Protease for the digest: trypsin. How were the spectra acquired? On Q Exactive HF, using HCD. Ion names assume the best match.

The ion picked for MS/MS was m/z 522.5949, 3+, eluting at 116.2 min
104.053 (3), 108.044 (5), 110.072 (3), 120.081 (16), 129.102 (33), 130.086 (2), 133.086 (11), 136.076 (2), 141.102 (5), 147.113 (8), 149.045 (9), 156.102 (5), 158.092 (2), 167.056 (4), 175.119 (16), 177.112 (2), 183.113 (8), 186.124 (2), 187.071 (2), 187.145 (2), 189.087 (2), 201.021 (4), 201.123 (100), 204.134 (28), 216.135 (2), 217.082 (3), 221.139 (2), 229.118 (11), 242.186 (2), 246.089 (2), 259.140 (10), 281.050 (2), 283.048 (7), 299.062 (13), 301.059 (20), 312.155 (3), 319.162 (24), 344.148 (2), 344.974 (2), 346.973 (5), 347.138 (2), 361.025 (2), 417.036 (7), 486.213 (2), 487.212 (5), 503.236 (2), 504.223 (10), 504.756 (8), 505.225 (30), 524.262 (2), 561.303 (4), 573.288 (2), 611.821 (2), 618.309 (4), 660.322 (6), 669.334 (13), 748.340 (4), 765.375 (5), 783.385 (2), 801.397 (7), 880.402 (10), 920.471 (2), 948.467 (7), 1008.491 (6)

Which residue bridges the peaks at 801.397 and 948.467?
The spacing comes out at 147.070. That corresponds to phenylalanine (F), residue mass 147.068.

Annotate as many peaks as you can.
y1+: 147.113
y2+: 204.134
y3+: 319.162
y5+: 505.225
y6+: 618.309
y7+: 765.375
y8+: 880.402
y9+: 1008.491
y9++: 504.756
y11++: 611.821
y12++: 669.334
b2+: 229.118
b3+: 344.148
b7+: 801.397
b8+: 948.467
y1-H2O+: 129.102
y1-NH3+: 130.086
y2-H2O+: 186.124
y5-H2O+: 487.212
y12-H2O++: 660.322
b7-H2O+: 783.385
a2+: 201.123
a8+: 920.471
GE internal: 187.071
DT-CO internal: 189.087
DT internal: 217.082
LK internal: 242.186
immonium F: 120.081

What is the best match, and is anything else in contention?
DLDTLKDFIGEN[Deamidated]GK (firm, 99%)

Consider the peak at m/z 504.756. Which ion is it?
At m/z 504.756 the ion is y9++, which denotes the last 9 residues (KDFIGENGK), charge 2+.

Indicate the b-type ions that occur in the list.
b2, b3, b7 and b8.

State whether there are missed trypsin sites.
Total missed: 1 (after K6).

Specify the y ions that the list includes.
y1, y2, y3, y5, y6, y7, y8, y9, y11 and y12.